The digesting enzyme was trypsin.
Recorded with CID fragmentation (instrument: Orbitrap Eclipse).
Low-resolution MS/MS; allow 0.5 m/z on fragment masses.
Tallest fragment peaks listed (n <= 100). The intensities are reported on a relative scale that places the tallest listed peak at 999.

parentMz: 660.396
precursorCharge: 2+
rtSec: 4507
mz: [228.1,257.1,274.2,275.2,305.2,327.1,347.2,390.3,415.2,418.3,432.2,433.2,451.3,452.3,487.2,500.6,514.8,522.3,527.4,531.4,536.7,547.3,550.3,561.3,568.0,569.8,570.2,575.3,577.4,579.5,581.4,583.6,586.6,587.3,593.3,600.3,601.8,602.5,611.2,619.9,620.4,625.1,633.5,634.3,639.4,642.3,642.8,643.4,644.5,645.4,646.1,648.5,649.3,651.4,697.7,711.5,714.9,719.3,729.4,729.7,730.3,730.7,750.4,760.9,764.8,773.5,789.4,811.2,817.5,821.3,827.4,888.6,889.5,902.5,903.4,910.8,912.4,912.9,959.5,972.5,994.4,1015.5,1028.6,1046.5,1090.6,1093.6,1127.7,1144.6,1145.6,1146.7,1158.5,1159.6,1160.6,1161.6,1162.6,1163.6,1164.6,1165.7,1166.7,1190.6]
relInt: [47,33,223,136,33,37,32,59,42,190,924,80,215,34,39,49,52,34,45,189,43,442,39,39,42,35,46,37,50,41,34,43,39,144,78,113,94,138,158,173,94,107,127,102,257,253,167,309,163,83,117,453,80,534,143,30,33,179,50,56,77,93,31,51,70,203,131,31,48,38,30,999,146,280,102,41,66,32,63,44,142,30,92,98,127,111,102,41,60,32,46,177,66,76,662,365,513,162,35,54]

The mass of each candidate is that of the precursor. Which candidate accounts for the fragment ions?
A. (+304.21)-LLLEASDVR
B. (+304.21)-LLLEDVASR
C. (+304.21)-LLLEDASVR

C, i.e. (+304.21)-LLLEDASVR. Tally of matched b and y ions: 11 for A, 12 for B and 14 for C.

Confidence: high, 99%
Interpreted peaks: 257.1 y2-NH3; 274.2 y2; 390.3 a1; 415.2 y4-NH3; 418.3 b1; 432.2 y4; 433.2 y4 iso1; 531.4 b2; 547.3 y5; 644.5 b3; 645.4 b3 iso1; 651.4 precursor-H2O 2+; 773.5 b4; 789.4 y7; 888.6 b5; 889.5 b5 iso1; 902.5 y8; 903.4 y8 iso1; 959.5 b6; 1028.6 b7-H2O; 1046.5 b7; 1127.7 b8-H2O; 1145.6 b8; 1146.7 b8 iso1